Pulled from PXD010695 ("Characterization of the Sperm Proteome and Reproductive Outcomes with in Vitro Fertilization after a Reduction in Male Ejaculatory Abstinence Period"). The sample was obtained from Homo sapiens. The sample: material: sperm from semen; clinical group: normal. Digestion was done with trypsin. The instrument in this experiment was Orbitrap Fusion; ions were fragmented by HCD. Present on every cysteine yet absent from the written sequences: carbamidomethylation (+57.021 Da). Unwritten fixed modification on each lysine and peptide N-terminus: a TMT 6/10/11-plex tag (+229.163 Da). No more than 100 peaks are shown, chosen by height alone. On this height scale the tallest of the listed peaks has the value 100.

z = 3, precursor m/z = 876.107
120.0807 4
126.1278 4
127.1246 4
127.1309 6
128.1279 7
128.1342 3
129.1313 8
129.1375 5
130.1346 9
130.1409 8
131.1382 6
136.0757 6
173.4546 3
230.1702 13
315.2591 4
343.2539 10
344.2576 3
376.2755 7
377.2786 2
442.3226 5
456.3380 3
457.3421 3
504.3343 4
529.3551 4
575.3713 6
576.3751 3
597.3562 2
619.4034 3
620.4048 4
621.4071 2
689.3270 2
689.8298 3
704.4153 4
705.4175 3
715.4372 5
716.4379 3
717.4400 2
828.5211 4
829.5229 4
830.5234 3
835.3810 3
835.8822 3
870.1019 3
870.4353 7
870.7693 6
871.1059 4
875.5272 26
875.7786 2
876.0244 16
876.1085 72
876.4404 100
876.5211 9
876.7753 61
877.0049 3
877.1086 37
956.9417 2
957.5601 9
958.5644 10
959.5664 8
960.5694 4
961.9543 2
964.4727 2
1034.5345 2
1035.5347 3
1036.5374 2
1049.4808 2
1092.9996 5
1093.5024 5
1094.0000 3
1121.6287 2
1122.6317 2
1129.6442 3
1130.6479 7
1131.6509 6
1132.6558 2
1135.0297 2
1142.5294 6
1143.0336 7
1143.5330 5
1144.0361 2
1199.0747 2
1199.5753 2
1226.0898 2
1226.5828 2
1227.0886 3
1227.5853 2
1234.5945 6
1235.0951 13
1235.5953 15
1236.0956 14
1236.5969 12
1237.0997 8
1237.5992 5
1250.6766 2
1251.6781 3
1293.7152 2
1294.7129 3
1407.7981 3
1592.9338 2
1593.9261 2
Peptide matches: unidentified